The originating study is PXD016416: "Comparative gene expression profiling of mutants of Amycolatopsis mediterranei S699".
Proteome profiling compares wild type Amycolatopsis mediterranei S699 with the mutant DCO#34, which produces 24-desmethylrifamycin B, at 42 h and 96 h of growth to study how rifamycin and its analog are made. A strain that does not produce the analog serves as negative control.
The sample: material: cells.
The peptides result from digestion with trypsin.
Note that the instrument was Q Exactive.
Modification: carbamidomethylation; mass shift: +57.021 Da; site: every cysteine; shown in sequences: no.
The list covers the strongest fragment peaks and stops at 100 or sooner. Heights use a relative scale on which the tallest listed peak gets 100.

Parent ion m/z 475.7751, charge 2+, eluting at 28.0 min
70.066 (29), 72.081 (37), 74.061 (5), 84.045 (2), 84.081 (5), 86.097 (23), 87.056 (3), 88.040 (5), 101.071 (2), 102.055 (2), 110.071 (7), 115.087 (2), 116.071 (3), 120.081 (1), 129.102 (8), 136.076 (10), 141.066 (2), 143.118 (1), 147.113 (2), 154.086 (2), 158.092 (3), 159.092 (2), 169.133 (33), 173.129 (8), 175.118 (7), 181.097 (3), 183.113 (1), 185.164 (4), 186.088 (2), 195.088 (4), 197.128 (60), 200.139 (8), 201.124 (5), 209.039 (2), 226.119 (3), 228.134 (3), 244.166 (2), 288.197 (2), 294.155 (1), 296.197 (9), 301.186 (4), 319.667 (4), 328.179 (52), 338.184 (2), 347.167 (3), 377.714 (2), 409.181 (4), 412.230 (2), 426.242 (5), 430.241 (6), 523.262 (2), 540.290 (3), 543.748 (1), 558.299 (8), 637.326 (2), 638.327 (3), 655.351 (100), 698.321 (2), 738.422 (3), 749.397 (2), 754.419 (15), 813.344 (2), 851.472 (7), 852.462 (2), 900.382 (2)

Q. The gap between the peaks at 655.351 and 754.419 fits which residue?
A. The interval measures 99.068 and matches valine (V), residue mass 99.068.

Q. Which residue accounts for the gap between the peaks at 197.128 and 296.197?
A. A difference of 99.069 is observed; it matches valine (V), residue mass 99.068.

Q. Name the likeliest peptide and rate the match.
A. VPVPQGTRP
Estimated confidence: confident, 99%

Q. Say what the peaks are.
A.
- imm P, 70.066
- imm V, 72.081
- imm T, 74.061
- imm Q-NH3, 84.045
- imm Q, 101.071
- y1+, 116.071
- int QG-CO, 158.092
- a2+, 169.133
- int QG, 186.088
- b2+, 197.128
- int PQ, 226.119
- b3+, 296.197
- y6-NH3++, 319.667
- y6++, 328.179
- y7++, 377.714
- y4-H2O+, 412.230
- y8++, 426.242
- y4+, 430.241
- y5-H2O+, 540.290
- y5+, 558.299
- y6-NH3+, 638.327
- y6+, 655.351
- y7+, 754.419
- y8+, 851.472

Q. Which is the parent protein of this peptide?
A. MoxR-like ATPase (RAM_32145, A0A9R0P2F0), residues 309 to 317.

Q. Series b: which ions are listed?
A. b2 and b3.